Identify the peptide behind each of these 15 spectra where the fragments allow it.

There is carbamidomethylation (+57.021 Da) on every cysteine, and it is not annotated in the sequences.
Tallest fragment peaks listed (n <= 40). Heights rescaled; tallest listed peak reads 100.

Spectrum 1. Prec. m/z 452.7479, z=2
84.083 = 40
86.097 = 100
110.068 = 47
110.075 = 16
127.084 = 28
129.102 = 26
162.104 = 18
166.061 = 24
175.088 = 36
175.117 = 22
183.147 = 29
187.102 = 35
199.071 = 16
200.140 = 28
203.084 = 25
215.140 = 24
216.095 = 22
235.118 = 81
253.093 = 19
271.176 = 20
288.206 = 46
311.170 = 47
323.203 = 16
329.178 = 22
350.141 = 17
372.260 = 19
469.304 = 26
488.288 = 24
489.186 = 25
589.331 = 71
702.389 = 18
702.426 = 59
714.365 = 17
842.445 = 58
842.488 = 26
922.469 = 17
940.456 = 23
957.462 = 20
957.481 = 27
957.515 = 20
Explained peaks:
- 175.117: y1 +R
- 288.206: y2 +I
- 488.288: y4 +AE
- 589.331: y5 +T
- 702.426: y6 +I
- 203.084: b2 +AM
- 271.176: y2-NH3
- 175.088: a2
- 86.097: immonium L/I
Candidate peptides:
1) AMITAEIR 0.98
PTMs: none
Precursor mass error: -3.9 ppm
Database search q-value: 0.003
Precursor neutral mass: 903.481 Da
Order taken from the database: A1-M2, A5-E6

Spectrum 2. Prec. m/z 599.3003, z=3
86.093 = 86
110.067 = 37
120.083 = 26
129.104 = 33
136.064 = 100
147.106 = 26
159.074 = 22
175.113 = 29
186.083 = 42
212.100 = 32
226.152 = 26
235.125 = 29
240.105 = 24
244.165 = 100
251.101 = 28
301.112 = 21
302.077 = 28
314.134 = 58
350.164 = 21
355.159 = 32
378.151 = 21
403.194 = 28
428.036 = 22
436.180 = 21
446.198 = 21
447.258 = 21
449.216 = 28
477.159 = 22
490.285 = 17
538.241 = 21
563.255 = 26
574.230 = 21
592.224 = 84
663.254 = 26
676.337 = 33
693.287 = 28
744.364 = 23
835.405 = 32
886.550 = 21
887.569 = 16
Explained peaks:
- 244.165: y2 +PK
- 301.112: b3 +NAD
- 563.255: b5 +YV
- 676.337: b6 +I
- 129.104: y1-H2O
- 86.093: immonium L/I
Candidate peptides:
1) NADYVIIATPTDYDPK 0.90
PTMs: none
Precursor mass error: +6.4 ppm
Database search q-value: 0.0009
Precursor neutral mass: 1794.879 Da
Order taken from the database: N1-D3, Y4-V5, I7-D14, P15-K16

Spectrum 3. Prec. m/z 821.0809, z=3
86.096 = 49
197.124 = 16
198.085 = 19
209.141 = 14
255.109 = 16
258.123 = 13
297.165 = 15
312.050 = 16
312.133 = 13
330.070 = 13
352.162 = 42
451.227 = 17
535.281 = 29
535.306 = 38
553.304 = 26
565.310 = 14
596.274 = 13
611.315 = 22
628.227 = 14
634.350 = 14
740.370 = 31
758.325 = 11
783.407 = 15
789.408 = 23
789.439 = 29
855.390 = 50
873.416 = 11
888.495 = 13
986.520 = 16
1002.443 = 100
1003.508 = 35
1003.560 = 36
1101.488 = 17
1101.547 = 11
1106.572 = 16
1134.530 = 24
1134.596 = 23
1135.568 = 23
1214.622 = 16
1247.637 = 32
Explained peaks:
- 1002.443: y8
- 1101.488: y9 +V
- 553.304: b5
- 789.439: b7 +VH
- 888.495: b8 +V
- 1003.508: b9 +D
- 1247.637: b11 +ML
- 535.281: b5-H2O
- 634.350: b6-H2O
- 352.162: int(HVD)
- 611.315: int(PLRDE)
- 86.096: immonium L/I
Candidate peptides:
1) [Gln->pyro-Glu]-QLINTVHVDMLIVPLRDEEDE 0.90
PTMs: cyclisation to pyroglutamate on the N-terminus
Precursor mass error: +0.1 ppm
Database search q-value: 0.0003
Precursor neutral mass: 2460.221 Da
Order taken from the database: Q1-T5, V6-H7, M10-L11, P14-E21

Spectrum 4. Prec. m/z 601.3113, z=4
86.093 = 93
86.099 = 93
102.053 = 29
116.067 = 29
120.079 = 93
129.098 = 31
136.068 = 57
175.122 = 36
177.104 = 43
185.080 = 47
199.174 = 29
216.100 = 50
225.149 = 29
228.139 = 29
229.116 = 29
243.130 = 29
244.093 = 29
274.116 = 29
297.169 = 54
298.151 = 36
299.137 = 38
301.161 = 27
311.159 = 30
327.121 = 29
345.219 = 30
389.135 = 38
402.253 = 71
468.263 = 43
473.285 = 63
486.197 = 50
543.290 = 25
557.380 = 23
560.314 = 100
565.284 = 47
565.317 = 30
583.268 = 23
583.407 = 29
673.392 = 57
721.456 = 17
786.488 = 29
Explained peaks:
- 175.122: y1 +R
- 345.219: y3 +VA
- 402.253: y4 +G
- 473.285: y5 +A
- 560.314: y6 +S
- 673.392: y7 +I
- 786.488: y8 +L
- 543.290: y6-NH3
- 274.116: b3-H2O
- 177.104: a2
- 216.100: int(SAG)
- 244.093: int(GAD)
- 389.135: int(SGED)
- 86.099: immonium L/I
- 120.079: immonium F
Candidate peptides:
1) GFSGEDATPALEGADVVLISAGVAR 0.90
PTMs: none
Precursor mass error: +1.5 ppm
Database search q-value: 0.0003
Precursor neutral mass: 2401.216 Da
Order taken from the database: G1-V17, V23-A24

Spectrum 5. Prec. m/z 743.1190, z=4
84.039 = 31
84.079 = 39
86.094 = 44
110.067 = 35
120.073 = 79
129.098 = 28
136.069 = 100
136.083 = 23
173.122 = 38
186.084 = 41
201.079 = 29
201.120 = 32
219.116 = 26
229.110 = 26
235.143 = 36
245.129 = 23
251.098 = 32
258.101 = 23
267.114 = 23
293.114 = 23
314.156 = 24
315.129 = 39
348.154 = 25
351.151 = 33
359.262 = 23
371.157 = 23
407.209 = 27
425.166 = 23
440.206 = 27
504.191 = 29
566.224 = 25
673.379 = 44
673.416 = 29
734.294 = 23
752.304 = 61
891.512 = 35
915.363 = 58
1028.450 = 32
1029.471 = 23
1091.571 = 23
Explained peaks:
- 359.262: y3 +VLK
- 673.379: y6 +GQE
- 1091.571: y10
- 752.304: b6
- 915.363: b7 +Y
- 1028.450: b8 +L
- 734.294: b6-H2O
- 315.129: int(GQE)
- 348.154: int(AEF)
- 84.079: immonium K-NH3
- 86.094: immonium L/I
Candidate peptides:
1) KDDTEYYLLSSDYVSVAEFAGQEVLK 0.60
2) something else 0.40
Precursor neutral mass: 2968.447 Da

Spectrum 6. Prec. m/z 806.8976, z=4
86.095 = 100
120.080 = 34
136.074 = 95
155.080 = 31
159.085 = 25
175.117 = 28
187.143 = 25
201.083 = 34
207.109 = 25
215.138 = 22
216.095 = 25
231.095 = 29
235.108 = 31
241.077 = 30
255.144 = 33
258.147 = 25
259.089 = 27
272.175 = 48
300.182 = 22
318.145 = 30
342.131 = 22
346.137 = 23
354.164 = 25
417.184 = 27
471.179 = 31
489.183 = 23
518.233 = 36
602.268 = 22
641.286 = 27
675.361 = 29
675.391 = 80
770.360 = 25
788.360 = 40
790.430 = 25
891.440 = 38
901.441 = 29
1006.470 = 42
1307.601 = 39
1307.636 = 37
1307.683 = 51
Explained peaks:
- 175.117: y1 +R
- 675.391: y6
- 891.440: y8 +TD
- 1006.470: y9 +D
- 1307.636: y12 +PGF
- 788.360: b6
- 901.441: b7 +I
- 641.286: b5-H2O
- 272.175: a2
- 417.184: int(PGFD)
- 518.233: int(PGFDT)
- 86.095: immonium L/I
- 120.080: immonium F
- 136.074: immonium Y
Candidate peptides:
1) WIETEEIIAEAYDQIIPGFDTDATNTLR 0.90
PTMs: none
Precursor mass error: +1.6 ppm
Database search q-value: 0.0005
Precursor neutral mass: 3223.561 Da
Order taken from the database: W1-E6, I8-I16, P17-F19, T21-D22, A23-L27

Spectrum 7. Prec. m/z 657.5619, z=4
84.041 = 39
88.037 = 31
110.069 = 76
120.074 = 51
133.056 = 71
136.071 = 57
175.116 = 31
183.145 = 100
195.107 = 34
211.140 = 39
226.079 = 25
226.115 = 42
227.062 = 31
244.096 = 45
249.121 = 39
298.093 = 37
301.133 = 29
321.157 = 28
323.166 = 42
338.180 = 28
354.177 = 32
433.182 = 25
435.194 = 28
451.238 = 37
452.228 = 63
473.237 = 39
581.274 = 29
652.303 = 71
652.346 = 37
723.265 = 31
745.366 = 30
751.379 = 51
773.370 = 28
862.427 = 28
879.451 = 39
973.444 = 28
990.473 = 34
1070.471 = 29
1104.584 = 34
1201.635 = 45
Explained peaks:
- 175.116: y1 +R
- 338.180: y2 +Y
- 452.228: y3 +N
- 581.274: y4 +E
- 652.303: y5 +A
- 751.379: y6 +V
- 879.451: y7 +Q
- 244.096: b2 +DQ
- 321.157: y2-NH3
- 435.194: y3-NH3
- 862.427: y7-NH3
- 990.473: y8-NH3
- 226.079: b2-H2O
- 354.177: int(PQQ)
- 773.370: int(PIFDYH)
- 110.069: immonium H
Candidate peptides:
1) DQPIFDYHCHLPPQQVAENYR 0.90
PTMs: only the fixed ones
Precursor mass error: +6.2 ppm
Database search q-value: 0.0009
Precursor neutral mass: 2626.218 Da
Order taken from the database: D1-Q2, P3-Q14

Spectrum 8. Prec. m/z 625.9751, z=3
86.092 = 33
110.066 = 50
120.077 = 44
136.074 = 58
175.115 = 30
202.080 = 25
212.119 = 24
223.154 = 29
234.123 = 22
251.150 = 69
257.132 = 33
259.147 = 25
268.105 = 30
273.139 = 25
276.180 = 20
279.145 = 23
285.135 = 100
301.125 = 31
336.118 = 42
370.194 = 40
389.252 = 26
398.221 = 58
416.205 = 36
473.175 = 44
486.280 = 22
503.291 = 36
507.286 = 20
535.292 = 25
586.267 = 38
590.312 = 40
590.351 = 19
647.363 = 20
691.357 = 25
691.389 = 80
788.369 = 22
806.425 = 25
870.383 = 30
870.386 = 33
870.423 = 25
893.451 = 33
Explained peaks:
- 389.252: y3 +LTR
- 503.291: y4 +N
- 285.135: b2 +FH
- 398.221: b3 +L
- 870.386: b7
- 336.118: int(YGD)
- 136.074: immonium Y
Candidate peptides:
1) FHLHYGDLSDTSNLTR 0.90
PTMs: none
Precursor mass error: +6.6 ppm
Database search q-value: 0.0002
Precursor neutral mass: 1874.903 Da
Order taken from the database: F1-H2, H4-D7, L8-S12, L14-R16

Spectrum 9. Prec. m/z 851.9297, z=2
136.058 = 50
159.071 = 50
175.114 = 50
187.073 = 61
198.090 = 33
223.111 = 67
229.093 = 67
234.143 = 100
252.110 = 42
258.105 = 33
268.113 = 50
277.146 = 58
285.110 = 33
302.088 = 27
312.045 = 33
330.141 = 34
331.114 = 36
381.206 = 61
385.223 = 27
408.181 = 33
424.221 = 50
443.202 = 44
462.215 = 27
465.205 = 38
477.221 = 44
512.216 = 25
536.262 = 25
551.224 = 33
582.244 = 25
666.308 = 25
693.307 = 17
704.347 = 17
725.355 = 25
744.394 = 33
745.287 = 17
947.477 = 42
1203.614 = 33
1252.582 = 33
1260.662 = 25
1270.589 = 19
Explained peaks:
- 234.143: y2 +SK
- 381.206: y3 +F
- 744.394: y6 +SYL
- 330.141: b4
- 198.090: b3-H2O
Candidate peptides:
1) TGGNLGTDGSVSYLFSK 0.90
PTMs: none
Precursor mass error: +14.0 ppm
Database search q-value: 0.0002
Precursor neutral mass: 1701.845 Da
Order taken from the database: T1-N4, L5-V11, S12-L14, S16-K17

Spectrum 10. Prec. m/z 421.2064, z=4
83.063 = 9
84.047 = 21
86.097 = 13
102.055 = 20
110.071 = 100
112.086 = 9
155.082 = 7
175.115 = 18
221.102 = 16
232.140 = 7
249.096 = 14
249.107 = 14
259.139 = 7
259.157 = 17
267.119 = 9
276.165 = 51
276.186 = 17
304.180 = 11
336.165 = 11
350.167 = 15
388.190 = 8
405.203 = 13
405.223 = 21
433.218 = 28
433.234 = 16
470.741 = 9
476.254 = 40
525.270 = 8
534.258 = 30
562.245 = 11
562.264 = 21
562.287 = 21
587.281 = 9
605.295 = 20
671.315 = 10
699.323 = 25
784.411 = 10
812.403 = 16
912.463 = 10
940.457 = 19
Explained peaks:
- 276.165: y2 +TR
- 405.203: y3 +E
- 476.254: y4 +A
- 605.295: y5 +E
- 304.180: b2 +RF
- 433.218: b3 +E
- 562.264: b4 +E
- 699.323: b5 +H
- 350.167: b5++
- 812.403: b6 +L
- 940.457: b7 +Q
- 470.741: b7++
- 259.139: y2-NH3
- 388.190: y3-NH3
- 587.281: y5-H2O
- 276.186: a2
- 405.223: a3
- 784.411: a6
- 86.097: immonium L/I
- 102.055: immonium E
- 110.071: immonium H
- 112.086: immonium R-NH3
Candidate peptides:
1) RFEEHLQHEAETR 0.99
PTMs: none
Precursor mass error: -0.2 ppm
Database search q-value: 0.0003
Precursor neutral mass: 1680.796 Da
Order taken from the database: R1-F2, T12-R13

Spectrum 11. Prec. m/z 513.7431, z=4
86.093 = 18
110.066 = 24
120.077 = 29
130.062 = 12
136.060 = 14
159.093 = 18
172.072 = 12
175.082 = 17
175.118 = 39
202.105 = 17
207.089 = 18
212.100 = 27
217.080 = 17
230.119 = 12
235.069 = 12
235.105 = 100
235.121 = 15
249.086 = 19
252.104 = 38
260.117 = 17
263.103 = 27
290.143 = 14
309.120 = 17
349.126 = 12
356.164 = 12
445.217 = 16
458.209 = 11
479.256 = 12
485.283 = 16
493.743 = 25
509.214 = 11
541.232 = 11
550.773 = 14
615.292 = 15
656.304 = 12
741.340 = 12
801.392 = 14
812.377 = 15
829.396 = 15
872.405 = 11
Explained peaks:
- 175.118: y1 +R
- 290.143: y2 +D
- 445.217: y7++
- 493.743: y8++ +P
- 550.773: y9++ +N
- 656.304: y11++ +PN
- 263.103: b2 +DF
- 741.340: b6
- 615.292: y5-NH3
- 872.405: y7-NH3
- 235.105: a2
- 86.093: immonium L/I
- 159.093: immonium W
Candidate peptides:
1) DFLNHNPNNPAWADRDR 0.90
PTMs: none
Precursor mass error: +3.7 ppm
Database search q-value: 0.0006
Precursor neutral mass: 2050.943 Da
Order taken from the database: D1-F2, L3-N6, P7-N8, A11-R15

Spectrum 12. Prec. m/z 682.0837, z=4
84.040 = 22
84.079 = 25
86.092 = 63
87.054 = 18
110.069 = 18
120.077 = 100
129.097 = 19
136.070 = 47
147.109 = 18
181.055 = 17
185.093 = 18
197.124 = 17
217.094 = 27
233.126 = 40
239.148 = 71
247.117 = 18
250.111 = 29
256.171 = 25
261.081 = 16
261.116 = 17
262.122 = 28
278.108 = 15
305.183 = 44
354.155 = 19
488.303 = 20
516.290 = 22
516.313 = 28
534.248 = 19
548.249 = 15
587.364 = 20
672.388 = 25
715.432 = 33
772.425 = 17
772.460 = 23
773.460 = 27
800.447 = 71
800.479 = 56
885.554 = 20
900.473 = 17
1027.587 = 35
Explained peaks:
- 305.183: y3 +TGK
- 534.248: y5 +ND
- 516.290: b4
- 672.388: b6 +VG
- 800.447: b8 +AG
- 1027.587: b10 +IN
- 239.148: b2-NH3
- 120.077: b2-NH3++
- 488.303: a4
- 87.054: immonium N
Candidate peptides:
1) VRPYVGAGINYTTFFNEDFNDTGK 0.90
PTMs: none
Precursor mass error: +8.7 ppm
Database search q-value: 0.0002
Precursor neutral mass: 2724.306 Da
Order taken from the database: V1-Y4, V5-G6, A7-G8, I9-N10, Y11-F19, N20-D21, T22-K24

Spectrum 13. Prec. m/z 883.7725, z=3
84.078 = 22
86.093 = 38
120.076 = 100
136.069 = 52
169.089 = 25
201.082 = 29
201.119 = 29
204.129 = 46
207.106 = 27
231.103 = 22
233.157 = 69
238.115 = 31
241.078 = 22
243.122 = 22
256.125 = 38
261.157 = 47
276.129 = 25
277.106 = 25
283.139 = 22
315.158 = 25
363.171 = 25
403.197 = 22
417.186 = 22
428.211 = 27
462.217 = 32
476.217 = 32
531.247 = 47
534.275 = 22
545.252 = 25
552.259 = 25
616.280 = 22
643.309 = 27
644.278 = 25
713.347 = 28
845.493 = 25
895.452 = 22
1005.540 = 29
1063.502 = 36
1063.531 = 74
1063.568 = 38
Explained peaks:
- 462.217: y4
- 1063.502: y10
- 261.157: b2 +LF
- 643.309: y6-H2O
- 644.278: y6-NH3
Candidate peptides:
1) LFEASASGLEYFTAVPASFQAEEGK 0.60
2) something else 0.40
Precursor neutral mass: 2648.296 Da

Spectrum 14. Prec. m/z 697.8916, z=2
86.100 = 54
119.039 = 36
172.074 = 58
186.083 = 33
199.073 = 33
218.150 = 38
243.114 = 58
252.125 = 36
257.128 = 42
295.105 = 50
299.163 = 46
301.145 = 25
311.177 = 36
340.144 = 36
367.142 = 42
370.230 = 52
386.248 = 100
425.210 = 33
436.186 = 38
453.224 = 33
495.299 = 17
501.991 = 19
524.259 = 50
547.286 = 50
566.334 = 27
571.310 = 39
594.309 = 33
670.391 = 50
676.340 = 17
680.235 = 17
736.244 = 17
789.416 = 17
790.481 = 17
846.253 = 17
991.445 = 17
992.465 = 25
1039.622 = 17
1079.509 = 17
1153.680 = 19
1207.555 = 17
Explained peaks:
- 218.150: y2 +AK
- 571.310: y6
- 670.391: y7 +V
- 172.074: b2 +NG
- 594.309: b7-H2O
Candidate peptides:
1) NGALNAAIVGQPAAK 0.90
PTMs: none
Precursor mass error: +0.6 ppm
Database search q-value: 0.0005
Precursor neutral mass: 1393.769 Da
Order taken from the database: N1-G2, A3-I8, G10-A13, A14-K15

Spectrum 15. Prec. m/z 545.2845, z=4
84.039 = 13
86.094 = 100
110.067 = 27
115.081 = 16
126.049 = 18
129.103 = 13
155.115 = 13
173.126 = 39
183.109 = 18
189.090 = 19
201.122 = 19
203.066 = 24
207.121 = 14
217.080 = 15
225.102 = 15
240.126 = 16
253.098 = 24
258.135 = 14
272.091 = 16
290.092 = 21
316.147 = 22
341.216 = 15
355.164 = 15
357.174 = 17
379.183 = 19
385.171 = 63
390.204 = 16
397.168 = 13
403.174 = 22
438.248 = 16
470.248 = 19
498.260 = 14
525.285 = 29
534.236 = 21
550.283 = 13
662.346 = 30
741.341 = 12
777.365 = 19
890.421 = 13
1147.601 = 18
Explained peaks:
- 438.248: y4
- 525.285: y5 +S
- 662.346: y6 +H
- 777.365: y7 +D
- 1147.601: y11
- 203.066: b2 +SD
- 316.147: b3 +I
- 129.103: y1-H2O
- 385.171: b4-H2O
- 498.260: b5-H2O
- 86.094: immonium L/I
Candidate peptides:
1) SDISISVSELGSLLDHSGPHK 0.90
PTMs: none
Precursor mass error: +5.7 ppm
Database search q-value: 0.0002
Precursor neutral mass: 2177.109 Da
Order taken from the database: S1-D2, S4-L10, G11-L14, G18-K21

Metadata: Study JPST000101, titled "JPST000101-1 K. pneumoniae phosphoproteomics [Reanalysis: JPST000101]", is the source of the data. The origin of the sample is Klebsiella pneumoniae. enzyme=trypsin. Measurements were performed with TripleTOF 5600 as the instrument.